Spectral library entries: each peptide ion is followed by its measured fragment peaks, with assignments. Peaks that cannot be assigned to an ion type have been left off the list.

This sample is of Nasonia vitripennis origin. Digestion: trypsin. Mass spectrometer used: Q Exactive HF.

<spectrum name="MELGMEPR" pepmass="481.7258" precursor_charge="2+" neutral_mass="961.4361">
<peak_mz>70.066 84.045 86.097 102.055 104.053 112.087 129.113 143.118 158.092 171.112 175.119 215.138 227.103 233.095 243.134 255.144 261.090 272.171 374.173 401.216 532.252 589.275 702.359 831.400</peak_mz>
<y>52 6 100 11 33 2 2 2 2 2 18 9 2 32 4 9 34 36 2 2 4 33 36 6</y>
<ion>"immonium P" "immonium E-H2O" "immonium L/I" "immonium E" "immonium M" "immonium R-NH3" "immonium R" "LG-CO internal" "y1-NH3" "LG internal" "y1" "EL-CO internal" "EP internal" "a2" "EL internal" "y2-NH3" "b2" "y2" "b3" "y3" "y4" "y5" "y6" "y7"</ion>
</spectrum>
Assignment confidence: 99%